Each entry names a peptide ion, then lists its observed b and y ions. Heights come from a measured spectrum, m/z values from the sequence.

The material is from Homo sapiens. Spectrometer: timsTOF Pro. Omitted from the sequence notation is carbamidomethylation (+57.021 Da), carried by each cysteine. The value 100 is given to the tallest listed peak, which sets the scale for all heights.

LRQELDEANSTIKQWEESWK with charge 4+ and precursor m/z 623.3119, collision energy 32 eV
320.6925 | 56 b5^2
333.1921 | 33 y2
378.2060 | 38 b6^2
398.2510 | 26 b3
420.2242 | 24 y3
432.6980 | 33 y6^2
442.7273 | 37 b7^2
527.2936 | 100 b4
535.2673 | 17 b9^2
549.2667 | 21 y4
560.7747 | 51 y8^2
578.7833 | 35 b10^2
617.3168 | 42 y9^2
629.3071 | 19 b11^2
640.3777 | 51 b5
667.8406 | 39 y10^2
678.3093 | 23 y5
711.3566 | 85 y11^2
755.4046 | 100 b6
768.3781 | 29 y12^2
803.8966 | 20 y13^2
813.9259 | 63 b14^2
864.3887 | 43 y6
868.4179 | 25 y14^2
884.4472 | 87 b7
925.9314 | 21 y15^2
955.4843 | 21 b8
992.4472 | 20 y7
1069.5272 | 11 b9
1120.5422 | 68 y8
1334.6740 | 8 y10

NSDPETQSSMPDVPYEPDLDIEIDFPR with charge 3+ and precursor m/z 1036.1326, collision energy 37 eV
419.2401 | 65 y3
644.2522 | 38 b6
665.3379 | 36 y11^2
859.9172 | 70 y14^2
909.4514 | 100 y15^2
1015.4913 | 33 y17^2
1077.4153 | 55 b10

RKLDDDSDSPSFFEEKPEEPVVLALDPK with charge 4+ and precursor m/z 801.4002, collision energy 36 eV
244.1656 | 100 y2
328.7025 | 52 y6^2
359.1925 | 31 y3
372.1878 | 32 b6^2
398.2874 | 22 b3
415.7038 | 33 b7^2
472.2766 | 17 y4
473.2173 | 53 b8^2
476.2973 | 63 y9^2
513.3143 | 38 b4
516.7333 | 32 b9^2
540.8186 | 29 y10^2
543.3137 | 22 y5
565.2596 | 37 b10^2
608.7756 | 32 b11^2
628.3413 | 19 b5
653.8663 | 25 y12^2
656.3978 | 43 y6
682.3099 | 34 b12^2
743.3682 | 17 b6
755.4662 | 39 y7
755.8441 | 28 b13^2
782.4351 | 20 y14^2
820.3654 | 37 b14^2
830.4003 | 19 b7
846.9564 | 21 y15^2
854.5346 | 23 y8
884.8867 | 37 b15^2
920.4905 | 23 y16^2
945.4272 | 47 b8
948.9341 | 20 b16^2
951.5873 | 50 y9
994.0248 | 26 y17^2
1032.4592 | 20 b9
1037.5408 | 22 y18^2
1061.9818 | 19 b18^2
1080.6299 | 23 y10
1086.0671 | 13 y19^2
1126.5032 | 20 b19^2
1129.5831 | 28 y20^2
1209.6725 | 21 y11
1216.5441 | 9 b11
1306.7253 | 7 y12

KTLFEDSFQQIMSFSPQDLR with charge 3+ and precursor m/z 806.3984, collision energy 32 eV
288.2030 | 30 y2
314.6743 | 81 y5^2
403.2299 | 47 y3
531.2885 | 60 y4
540.7607 | 35 y9^2
548.7691 | 7 b9^2
597.3028 | 94 y10^2
612.7984 | 100 b10^2
619.3450 | 22 b5
628.3413 | 63 y5
661.3321 | 66 y11^2
669.3405 | 64 b11^2
715.3734 | 41 y6
821.4039 | 53 b7
862.4418 | 39 y7
949.4738 | 29 y8
968.4724 | 38 b8
1080.5143 | 59 y9
1096.5310 | 18 b9
1193.5983 | 49 y10
1224.5895 | 21 b10
1321.6569 | 19 y11
1337.6736 | 40 b11

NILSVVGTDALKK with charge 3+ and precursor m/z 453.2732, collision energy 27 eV
275.2078 | 95 y2
388.2918 | 62 y3
459.3289 | 60 y4
565.8426 | 59 y11^2
574.3559 | 48 y5
626.3872 | 76 b6
675.4036 | 48 y6
732.4250 | 100 y7
831.4935 | 50 y8
930.5619 | 17 y9
1017.5939 | 14 y10

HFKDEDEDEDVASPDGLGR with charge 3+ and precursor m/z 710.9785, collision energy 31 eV
285.1346 | 75 b2
351.1825 | 66 y7^2
402.2459 | 51 y4
508.7014 | 45 b8^2
517.2729 | 51 y5
573.2227 | 55 b9^2
614.3256 | 100 y6
630.7362 | 76 b10^2
657.2991 | 49 b5
680.2704 | 58 b11^2
680.3047 | 53 y13^2
701.3577 | 47 y7
715.7889 | 46 b12^2
759.3050 | 48 b13^2
772.3260 | 38 b6
772.3948 | 73 y8
871.4632 | 13 y9
1016.3956 | 31 b8
1260.4651 | 29 b10

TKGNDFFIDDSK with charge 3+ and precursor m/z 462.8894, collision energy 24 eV
332.1585 | 44 b6^2
349.1718 | 44 y3
362.6792 | 64 y6^2
464.1987 | 100 y4
516.2413 | 62 b5
577.2617 | 45 b10^2
577.2828 | 95 y5
579.2591 | 68 y10^2
663.3097 | 45 b6
724.3512 | 98 y6
810.3781 | 28 b7
871.4196 | 42 y7

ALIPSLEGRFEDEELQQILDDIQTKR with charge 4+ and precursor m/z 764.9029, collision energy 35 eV
266.6637 | 83 y4^2
298.2125 | 32 b3
303.2139 | 44 y2
323.2057 | 55 y5^2
380.7192 | 76 y6^2
395.2653 | 34 b4
404.2616 | 69 y3
438.2327 | 65 y7^2
482.2973 | 41 b5
494.7747 | 68 y8^2
532.3202 | 53 y4
551.3168 | 58 y9^2
607.3324 | 53 b11^2
615.3461 | 48 y10^2
645.4042 | 52 y5
679.3754 | 13 y11^2
735.9174 | 36 y12^2
760.4312 | 88 y6
800.4387 | 87 y13^2
864.9600 | 80 y14^2
875.4581 | 100 y7
914.4598 | 52 b16^2
922.4734 | 81 y15^2
988.5422 | 67 y8
1084.6150 | 60 b10
1101.6262 | 54 y9
1167.0902 | 52 y19^2
1213.6576 | 43 b11
1229.6848 | 36 y10
1357.7434 | 59 y11

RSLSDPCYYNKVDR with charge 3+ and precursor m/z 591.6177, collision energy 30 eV
357.2245 | 35 b3
389.2143 | 19 y3
397.7114 | 36 y6^2
444.2565 | 38 b4
517.3093 | 28 y4
559.2584 | 60 y8^2
559.2834 | 100 b5
571.7504 | 17 b9^2
607.7848 | 18 y9^2
631.3522 | 25 y5
656.3362 | 32 b6
794.4155 | 72 y6
816.3669 | 12 b7
957.4789 | 44 y7
979.4302 | 63 b8
1117.5095 | 15 y8
1142.4935 | 20 b9

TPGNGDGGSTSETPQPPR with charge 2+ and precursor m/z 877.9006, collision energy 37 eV
369.2245 | 100 y3
370.1721 | 43 b4
542.2205 | 32 b6
594.3358 | 33 y5
656.2634 | 31 b8
695.3835 | 33 y6
824.4261 | 31 y7
844.3431 | 10 b10
911.4581 | 24 y8
1012.5058 | 32 y9
1099.5378 | 29 y10
1156.5593 | 16 y11
1213.5808 | 14 y12
1258.5182 | 5 b14